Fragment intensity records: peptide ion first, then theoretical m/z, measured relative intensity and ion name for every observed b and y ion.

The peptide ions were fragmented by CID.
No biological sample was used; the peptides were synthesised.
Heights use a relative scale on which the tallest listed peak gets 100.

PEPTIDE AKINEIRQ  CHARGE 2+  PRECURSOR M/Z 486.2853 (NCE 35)
(147.076,2) (y1)
(200.139,30) (b2)
(278.658,2) (b5²⁺)
(303.178,15) (y2)
(313.223,20) (b3)
(335.200,2) (b6²⁺)
(386.719,2) (y6²⁺)
(413.251,23) (b7²⁺)
(416.262,32) (y3)
(427.266,3) (b4)
(450.767,27) (y7²⁺)
(545.304,13) (y4)
(556.309,8) (b5)
(659.347,73) (y5)
(669.393,5) (b6)
(772.431,100) (y6)
(825.494,11) (b7)

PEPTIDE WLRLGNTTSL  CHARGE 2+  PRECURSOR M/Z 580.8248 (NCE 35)
(219.134,36) (y2)
(300.171,12) (b2)
(313.692,2) (b5²⁺)
(320.182,10) (y3)
(421.229,10) (y4)
(431.243,7) (y8²⁺)
(456.272,41) (b3)
(471.761,10) (b8²⁺)
(515.277,57) (b9²⁺)
(535.272,16) (y5)
(569.356,21) (b4)
(592.294,3) (y6)
(626.377,16) (b5)
(705.378,31) (y7)
(740.420,29) (b6)
(841.468,40) (b7)
(861.479,69) (y8)
(942.516,100) (b8)
(974.563,7) (y9)
(1029.548,10) (b9)

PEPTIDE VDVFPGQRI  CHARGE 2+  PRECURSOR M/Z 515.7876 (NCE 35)
(215.103,3) (b2)
(285.672,8) (y5²⁺)
(288.203,2) (y2)
(314.171,17) (b3)
(359.206,4) (y6²⁺)
(408.740,6) (y7²⁺)
(416.262,5) (y3)
(450.240,8) (b8²⁺)
(461.239,28) (b4)
(473.283,4) (y4)
(558.292,2) (b5)
(570.336,100) (y5)
(717.404,27) (y6)
(743.372,1) (b7)
(816.473,7) (y7)
(931.500,1) (y8)

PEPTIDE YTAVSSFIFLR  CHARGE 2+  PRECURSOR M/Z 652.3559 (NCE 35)
(265.118,11) (b2)
(288.203,6) (y2)
(336.155,8) (b3)
(435.224,43) (b4)
(520.300,4) (y9²⁺)
(522.256,6) (b5)
(548.355,16) (y4)
(570.824,2) (y10²⁺)
(609.288,3) (b6)
(695.424,15) (y5)
(756.356,4) (b7)
(782.456,26) (y6)
(869.440,100) (b8)
(968.556,22) (y8)
(1016.509,3) (b9)
(1039.594,43) (y9)
(1129.593,3) (b10)
(1140.641,2) (y10)

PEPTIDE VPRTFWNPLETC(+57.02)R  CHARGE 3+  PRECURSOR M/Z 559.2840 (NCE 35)
(175.119,3) (y1)
(283.124,1) (y4²⁺)
(301.176,2) (b5²⁺)
(335.150,4) (y2)
(353.230,2) (b3)
(388.192,100) (y6²⁺)
(394.216,4) (b6²⁺)
(436.197,31) (y3)
(445.213,16) (y7²⁺)
(451.238,63) (b7²⁺)
(454.277,1) (b4)
(499.764,36) (b8²⁺)
(538.253,5) (y8²⁺)
(565.240,42) (y4)
(601.346,3) (b5)
(611.787,2) (y9²⁺)
(620.827,34) (b10²⁺)
(662.311,3) (y10²⁺)
(671.351,3) (b11²⁺)
(678.324,17) (y5)
(740.362,5) (y11²⁺)
(751.366,6) (b12²⁺)
(775.377,79) (y6)
(787.425,11) (b6)
(788.888,8) (y12²⁺)
(889.420,3) (y7)
(901.468,48) (b7)
(1111.605,2) (b9)

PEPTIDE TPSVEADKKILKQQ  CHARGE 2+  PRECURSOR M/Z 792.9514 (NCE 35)
(275.135,6) (y2)
(385.208,6) (b4)
(403.230,21) (y3)
(443.298,2) (y7²⁺)
(514.251,8) (b5)
(516.314,21) (y4)
(536.330,2) (y9²⁺)
(585.288,6) (b6)
(591.840,8) (b11²⁺)
(600.851,5) (y10²⁺)
(629.398,18) (y5)
(650.385,15) (y11²⁺)
(655.888,35) (b12²⁺)
(693.901,73) (y12²⁺)
(700.315,67) (b7)
(719.917,100) (b13²⁺)
(742.428,15) (y13²⁺)
(757.493,27) (y6)
(828.410,14) (b8)
(885.588,79) (y7)
(956.505,20) (b9)
(1000.615,17) (y8)
(1069.589,32) (b10)
(1071.652,30) (y9)
(1182.673,52) (b11)
(1200.695,24) (y10)
(1299.763,6) (y11)
(1310.768,36) (b12)
(1386.795,8) (y12)
(1438.826,2) (b13)

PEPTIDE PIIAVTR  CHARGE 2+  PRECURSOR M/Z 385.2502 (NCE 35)
(175.119,7) (y1)
(211.144,40) (b2)
(276.167,3) (y2)
(280.182,2) (y5²⁺)
(324.228,12) (b3)
(375.235,10) (y3)
(395.265,4) (b4)
(446.272,29) (y4)
(494.334,2) (b5)
(559.356,100) (y5)
(595.381,2) (b6)
(672.440,5) (y6)

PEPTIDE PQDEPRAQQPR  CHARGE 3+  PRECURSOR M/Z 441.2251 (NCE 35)
(226.119,5) (b2)
(341.146,5) (b3)
(426.744,100) (y7²⁺)
(470.188,17) (b4)
(491.265,8) (y8²⁺)
(548.778,25) (y9²⁺)
(612.808,17) (y10²⁺)

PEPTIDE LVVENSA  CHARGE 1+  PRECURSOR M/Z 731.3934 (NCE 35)
(213.160,4) (b2)
(291.130,9) (y3)
(312.228,9) (b3)
(420.173,23) (y4)
(441.271,34) (b4)
(519.241,72) (y5)
(555.314,59) (b5)
(618.309,2) (y6)
(642.346,100) (b6)